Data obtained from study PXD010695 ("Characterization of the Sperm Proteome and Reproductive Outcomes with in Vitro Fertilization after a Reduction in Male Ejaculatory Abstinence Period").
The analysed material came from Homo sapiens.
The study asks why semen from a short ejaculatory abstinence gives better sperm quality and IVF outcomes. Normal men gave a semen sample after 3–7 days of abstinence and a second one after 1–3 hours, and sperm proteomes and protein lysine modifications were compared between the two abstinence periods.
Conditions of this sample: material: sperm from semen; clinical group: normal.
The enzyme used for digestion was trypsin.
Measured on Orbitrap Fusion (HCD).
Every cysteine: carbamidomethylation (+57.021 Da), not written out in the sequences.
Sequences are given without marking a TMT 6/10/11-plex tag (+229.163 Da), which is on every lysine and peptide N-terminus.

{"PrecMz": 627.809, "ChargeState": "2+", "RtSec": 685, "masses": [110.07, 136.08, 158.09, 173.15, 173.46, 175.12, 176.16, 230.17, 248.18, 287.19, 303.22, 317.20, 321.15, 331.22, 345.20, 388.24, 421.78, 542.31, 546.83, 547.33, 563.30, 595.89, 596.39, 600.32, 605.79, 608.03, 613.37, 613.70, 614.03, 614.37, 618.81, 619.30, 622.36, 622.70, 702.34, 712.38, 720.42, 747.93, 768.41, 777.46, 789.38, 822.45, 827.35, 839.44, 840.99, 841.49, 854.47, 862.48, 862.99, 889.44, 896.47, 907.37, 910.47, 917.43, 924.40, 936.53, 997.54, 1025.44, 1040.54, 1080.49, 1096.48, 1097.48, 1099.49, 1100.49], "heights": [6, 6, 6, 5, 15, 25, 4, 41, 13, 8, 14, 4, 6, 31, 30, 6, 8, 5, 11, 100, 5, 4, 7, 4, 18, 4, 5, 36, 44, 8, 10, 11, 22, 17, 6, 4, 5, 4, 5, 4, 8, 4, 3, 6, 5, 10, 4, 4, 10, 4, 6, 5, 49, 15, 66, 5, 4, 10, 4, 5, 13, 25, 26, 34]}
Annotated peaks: y1 at 175.12, y6 at 827.35, y7 at 924.40, b1 at 331.22, b3 at 542.31, b4 at 702.34, b5 at 789.38, b6 at 917.43, b7 at 1080.49, y1-NH3 at 158.09, y2-NH3 at 321.15, y7-NH3 at 907.37, a1 at 303.22, a6 at 889.44, precursor-H2O 2+ at 618.81, precursor-NH3 2+ at 619.30, immonium Y at 136.08, cleaved tag at 230.17
Call: TPNCSQYR 0.99
PTMs: only the fixed ones | Elemental formula: C49[13C]4H84N15[15N]O17S | Share of listed intensity explained: 30% | From protein: Serine protease inhibitor Kazal-type 2 (SPINK2, P20155) | Residues: 33-40 | Taxon: Homo sapiens | Neutral mass: 1253.603 Da
Probably mixed in: DPTGPAAGPSR [z=2] - b4 at 600.32, y8 at 712.38, b6 at 768.41, b7 at 839.44, b8 at 896.47, y10 at 910.47